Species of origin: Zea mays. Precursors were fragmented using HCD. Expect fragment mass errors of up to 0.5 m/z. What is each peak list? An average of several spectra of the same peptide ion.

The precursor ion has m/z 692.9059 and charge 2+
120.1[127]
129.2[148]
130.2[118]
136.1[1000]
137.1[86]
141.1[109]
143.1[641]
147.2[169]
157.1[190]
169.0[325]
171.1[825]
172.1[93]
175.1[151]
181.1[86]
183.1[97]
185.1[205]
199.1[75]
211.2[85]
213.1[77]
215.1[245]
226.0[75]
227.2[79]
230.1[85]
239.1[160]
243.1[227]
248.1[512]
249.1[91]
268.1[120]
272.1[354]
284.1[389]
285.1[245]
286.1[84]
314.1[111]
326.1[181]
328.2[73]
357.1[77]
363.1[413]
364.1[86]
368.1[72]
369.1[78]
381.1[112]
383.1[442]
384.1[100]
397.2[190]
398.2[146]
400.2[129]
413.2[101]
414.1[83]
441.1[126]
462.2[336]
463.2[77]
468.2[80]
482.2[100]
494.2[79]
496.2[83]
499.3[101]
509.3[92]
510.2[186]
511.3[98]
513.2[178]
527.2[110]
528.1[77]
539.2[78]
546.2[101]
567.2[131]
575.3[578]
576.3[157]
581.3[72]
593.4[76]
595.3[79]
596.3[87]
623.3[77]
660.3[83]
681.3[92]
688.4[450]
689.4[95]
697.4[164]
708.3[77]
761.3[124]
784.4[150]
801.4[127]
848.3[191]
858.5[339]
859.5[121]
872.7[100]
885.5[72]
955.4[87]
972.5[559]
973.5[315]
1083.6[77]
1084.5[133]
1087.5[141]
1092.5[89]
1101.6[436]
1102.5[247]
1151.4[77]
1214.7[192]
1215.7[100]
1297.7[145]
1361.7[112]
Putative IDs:
#1 VALENGLILVDTK (confident, 99%)
PTMs: none
Chemical formula: C62H109N15O20
Calculated monoisotopic mass: 1383.7973 Da
Intensity explained: 48%
Fragment annotation:
| m/z | ion |
|---|---|
| 171.1 | b2 |
| 143.1 | a2 |
| 575.3 | y5 |
| 972.5 | y9 |
| 248.1 | y2 |
| 688.4 | y6 |
| 1101.6 | y10 |
| 363.1 | y3 |
| 284.1 | b3 |
| 858.5 | y8 |
| 462.2 | y4 |
| 973.5 | y9+i |
| 1102.5 | y10+i |
| 1214.7 | y11 |
| 510.2 | b5-NH3 |
| 147.2 | y1 |
| 697.4 | b7 |
| 576.3 | y5+i |
| 784.4 | y7-NH3 |
| 1084.5 | y10-NH3 |
| 567.2 | b6-NH3 |
| 801.4 | y7 |
| 859.5 | y8+i |
| 527.2 | b5 |
| 499.3 | a5 |
| 413.2 | b4 |
| 1215.7 | y11+i |
| 689.4 | y6+i |
| 509.3 | b5-H2O |
| 364.1 | y3+i |
| 230.1 | y2-H2O |
| 1083.6 | y10-H2O |
| 463.2 | y4+i |